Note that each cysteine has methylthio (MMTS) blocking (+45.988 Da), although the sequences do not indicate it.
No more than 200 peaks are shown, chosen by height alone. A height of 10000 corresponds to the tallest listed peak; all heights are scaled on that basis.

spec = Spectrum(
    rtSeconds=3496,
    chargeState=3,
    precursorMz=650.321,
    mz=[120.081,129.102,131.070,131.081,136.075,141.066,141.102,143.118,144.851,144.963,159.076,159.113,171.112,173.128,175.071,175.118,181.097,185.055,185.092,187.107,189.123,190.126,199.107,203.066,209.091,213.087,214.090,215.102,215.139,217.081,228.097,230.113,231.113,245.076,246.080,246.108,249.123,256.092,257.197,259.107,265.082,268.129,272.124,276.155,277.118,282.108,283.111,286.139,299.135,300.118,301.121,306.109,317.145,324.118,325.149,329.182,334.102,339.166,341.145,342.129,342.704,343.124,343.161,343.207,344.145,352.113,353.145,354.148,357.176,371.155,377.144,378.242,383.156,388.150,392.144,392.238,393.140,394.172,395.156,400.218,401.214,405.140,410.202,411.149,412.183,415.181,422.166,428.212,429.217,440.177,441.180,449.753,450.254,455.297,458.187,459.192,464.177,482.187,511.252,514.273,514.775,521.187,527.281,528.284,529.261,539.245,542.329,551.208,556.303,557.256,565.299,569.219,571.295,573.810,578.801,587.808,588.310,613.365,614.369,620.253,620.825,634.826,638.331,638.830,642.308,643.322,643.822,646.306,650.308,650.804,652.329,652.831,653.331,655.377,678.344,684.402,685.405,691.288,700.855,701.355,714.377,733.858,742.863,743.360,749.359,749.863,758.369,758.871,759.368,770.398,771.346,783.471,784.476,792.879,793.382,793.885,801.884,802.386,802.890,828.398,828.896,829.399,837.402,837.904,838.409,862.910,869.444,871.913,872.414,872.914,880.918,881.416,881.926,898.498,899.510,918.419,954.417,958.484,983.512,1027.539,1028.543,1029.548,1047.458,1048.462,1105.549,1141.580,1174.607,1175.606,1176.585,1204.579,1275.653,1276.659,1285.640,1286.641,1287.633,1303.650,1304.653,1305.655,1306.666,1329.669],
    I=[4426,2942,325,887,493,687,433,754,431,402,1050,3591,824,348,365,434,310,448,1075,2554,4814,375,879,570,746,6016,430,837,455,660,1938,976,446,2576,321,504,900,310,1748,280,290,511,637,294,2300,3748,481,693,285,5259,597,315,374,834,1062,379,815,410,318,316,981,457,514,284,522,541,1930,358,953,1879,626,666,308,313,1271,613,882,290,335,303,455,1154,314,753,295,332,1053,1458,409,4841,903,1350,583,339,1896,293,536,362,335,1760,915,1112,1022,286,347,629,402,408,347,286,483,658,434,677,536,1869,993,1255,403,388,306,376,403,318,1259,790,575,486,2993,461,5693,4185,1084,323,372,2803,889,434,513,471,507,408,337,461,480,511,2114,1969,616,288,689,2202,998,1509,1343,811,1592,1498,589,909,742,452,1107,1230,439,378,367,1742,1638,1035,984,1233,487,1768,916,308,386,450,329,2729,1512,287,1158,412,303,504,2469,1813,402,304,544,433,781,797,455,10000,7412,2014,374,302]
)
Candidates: {"KKPTSAAVDEFEPDSASVA": 0.99}
Modified residues: none
Formula: C84H133N21O32
Monoisotopic mass: 1947.9426 Da
Cleavages seen: 15 of 18
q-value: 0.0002
Precursor neutral mass: 1947.941 Da
Order taken from the database: P3-T4, V18-A19
Ion assignments:
- 120.081: imm. F
- 129.102: b_2^2
- 131.081: internal SA-28
- 141.066: internal SA-18
- 159.076: internal SA
- 159.113: internal SV-28
- 171.112: y_2-18
- 175.071: internal DS-28
- 181.097: internal PT-18
- 185.055: internal DS-18
- 185.092: internal PD-28
- 187.107: internal SV
- 189.123: y_2
- 190.126: y_2 iso1
- 199.107: internal PT
- 203.066: internal DS
- 213.087: internal PD
- 214.090: internal PD iso1
- 215.102: internal VD
- 217.081: internal DE-28
- 228.097: internal SAS-18
- 230.113: internal SAA
- 245.076: internal DE
- 246.080: internal DE iso1
- 246.108: internal SAS
- 249.123: internal EF-28
- 257.197: b_2
- 259.107: internal EF-18
- 268.129: internal PTS-18
- 276.155: y_3
- 277.118: internal EF
- 282.108: internal PDS-18
- 283.111: internal PDS-18 iso1
- 286.139: internal PTS
- 300.118: internal PDS
- 301.121: internal PDS iso1
- 324.118: internal EPD-18
- 329.182: y_4-18
- 342.129: internal EPD
- 342.704: b_7^2
- 343.207: b_7^2 iso1
- 344.145: internal VDE
- 357.176: internal PTSA
- 371.155: internal PDSA
- 392.144: internal DEF
- 392.238: b_8^2
- 415.181: internal AVDE
- 428.212: internal PTSAA
- 429.217: internal PTSAA iso1
- 449.753: b_9^2
- 450.254: b_9^2 iso1
- 455.297: b_4
- 458.187: internal PDSAS
- 459.192: internal PDSAS iso1
- 514.273: b_10^2
- 514.775: b_10^2 iso1
- 521.187: internal DEFE
- 527.281: internal PTSAAV
- 528.284: internal PTSAAV iso1
- 542.329: b_5
- 557.256: internal PDSASV
- 578.801: b_11-18^2
- 587.808: b_11^2
- 588.310: b_11^2 iso1
- 613.365: b_6
- 614.369: b_6 iso1
- 643.322: b_12-18^2
- 643.822: b_12-18^2 iso1
- 646.306: y_7
- 652.329: b_12^2
- 652.831: b_12^2 iso1
- 653.331: b_12^2 iso2
- 684.402: b_7
- 685.405: b_7 iso1
- 700.855: b_13^2
- 701.355: b_13^2 iso1
- 749.359: b_14-18^2
- 749.863: b_14-18^2 iso1
- 758.369: b_14^2
- 758.871: b_14^2 iso1
- 759.368: b_14^2 iso2
- 783.471: b_8
- 784.476: b_8 iso1
- 792.879: b_15-18^2
- 793.382: b_15-18^2 iso1
- 793.885: b_15-18^2 iso2
- 801.884: b_15^2
- 802.386: b_15^2 iso1
- 802.890: b_15^2 iso2
- 828.398: b_16-18^2
- 828.896: b_16-18^2 iso1
- 829.399: b_16-18^2 iso2
- 837.402: b_16^2
- 837.904: b_16^2 iso1
- 838.409: b_16^2 iso2
- 871.913: b_17-18^2
- 872.414: b_17-18^2 iso1
- 872.914: b_17-18^2 iso2
- 880.918: b_17^2
- 881.416: b_17^2 iso1
- 898.498: b_9
- 1027.539: b_10
- 1028.543: b_10 iso1
- 1029.548: b_10 iso2
- 1174.607: b_11
- 1175.606: b_11 iso1
- 1275.653: a_12
- 1276.659: a_12 iso1
- 1285.640: b_12-18
- 1286.641: b_12-18 iso1
- 1287.633: b_12-18 iso2
- 1303.650: b_12
- 1304.653: b_12 iso1
- 1305.655: b_12 iso2
- 1306.666: b_12 iso3

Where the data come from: Sample species: Marchantia polymorpha. Protein digestion was performed with trypsin. Instrument and fragmentation method: Orbitrap Exploris 480, HCD.